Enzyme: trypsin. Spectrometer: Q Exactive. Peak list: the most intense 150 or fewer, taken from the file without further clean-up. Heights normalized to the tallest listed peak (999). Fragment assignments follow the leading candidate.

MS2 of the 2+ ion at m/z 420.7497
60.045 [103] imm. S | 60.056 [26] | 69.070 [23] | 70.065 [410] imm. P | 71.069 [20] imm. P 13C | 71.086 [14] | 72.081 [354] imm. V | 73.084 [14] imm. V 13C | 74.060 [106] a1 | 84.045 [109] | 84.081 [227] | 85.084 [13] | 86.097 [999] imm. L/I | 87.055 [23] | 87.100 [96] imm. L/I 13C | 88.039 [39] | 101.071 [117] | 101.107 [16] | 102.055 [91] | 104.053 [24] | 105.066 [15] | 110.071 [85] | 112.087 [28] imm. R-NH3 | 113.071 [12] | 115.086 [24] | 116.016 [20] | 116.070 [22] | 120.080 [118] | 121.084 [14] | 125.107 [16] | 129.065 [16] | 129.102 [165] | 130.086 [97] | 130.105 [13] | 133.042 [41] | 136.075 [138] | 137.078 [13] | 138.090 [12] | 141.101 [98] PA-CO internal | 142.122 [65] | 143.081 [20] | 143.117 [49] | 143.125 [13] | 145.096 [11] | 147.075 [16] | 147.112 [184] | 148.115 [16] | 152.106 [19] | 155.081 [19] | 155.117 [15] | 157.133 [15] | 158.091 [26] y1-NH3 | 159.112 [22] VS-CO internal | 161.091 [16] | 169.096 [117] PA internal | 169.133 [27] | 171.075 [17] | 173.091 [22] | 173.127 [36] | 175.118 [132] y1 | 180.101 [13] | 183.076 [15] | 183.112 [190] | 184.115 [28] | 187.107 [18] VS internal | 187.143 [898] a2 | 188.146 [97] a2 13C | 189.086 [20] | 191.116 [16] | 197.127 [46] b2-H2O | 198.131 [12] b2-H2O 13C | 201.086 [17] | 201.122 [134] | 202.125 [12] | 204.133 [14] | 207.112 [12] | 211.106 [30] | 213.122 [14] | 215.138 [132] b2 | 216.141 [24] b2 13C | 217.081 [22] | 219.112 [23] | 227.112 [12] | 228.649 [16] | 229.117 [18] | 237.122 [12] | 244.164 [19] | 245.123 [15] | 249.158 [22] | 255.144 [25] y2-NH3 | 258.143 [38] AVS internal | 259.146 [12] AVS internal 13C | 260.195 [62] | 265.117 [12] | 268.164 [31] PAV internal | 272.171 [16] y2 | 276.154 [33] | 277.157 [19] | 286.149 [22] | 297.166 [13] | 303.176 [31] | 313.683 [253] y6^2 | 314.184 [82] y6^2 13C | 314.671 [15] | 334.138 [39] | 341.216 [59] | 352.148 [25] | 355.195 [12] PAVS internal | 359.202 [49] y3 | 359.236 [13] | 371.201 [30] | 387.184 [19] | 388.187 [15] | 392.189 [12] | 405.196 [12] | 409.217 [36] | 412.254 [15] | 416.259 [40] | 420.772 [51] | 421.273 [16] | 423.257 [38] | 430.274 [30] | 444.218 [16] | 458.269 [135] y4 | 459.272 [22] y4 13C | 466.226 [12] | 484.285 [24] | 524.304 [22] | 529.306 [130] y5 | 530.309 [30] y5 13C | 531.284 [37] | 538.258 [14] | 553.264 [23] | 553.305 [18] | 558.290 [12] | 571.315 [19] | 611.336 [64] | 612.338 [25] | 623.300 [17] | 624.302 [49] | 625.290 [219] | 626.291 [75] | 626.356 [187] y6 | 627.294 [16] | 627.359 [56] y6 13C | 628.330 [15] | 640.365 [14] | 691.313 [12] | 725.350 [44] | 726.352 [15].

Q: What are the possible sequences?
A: {"TLPAVSPR": "99%"}
Likely interfering peptide: VRDLSC[Carbamidomethyl]DLQR [z=3] - 303.18 y2 | 371.20 b3 | 416.26 y3 | 484.29 b4 | 531.28 y4 | 571.32 b5 | 691.31 y5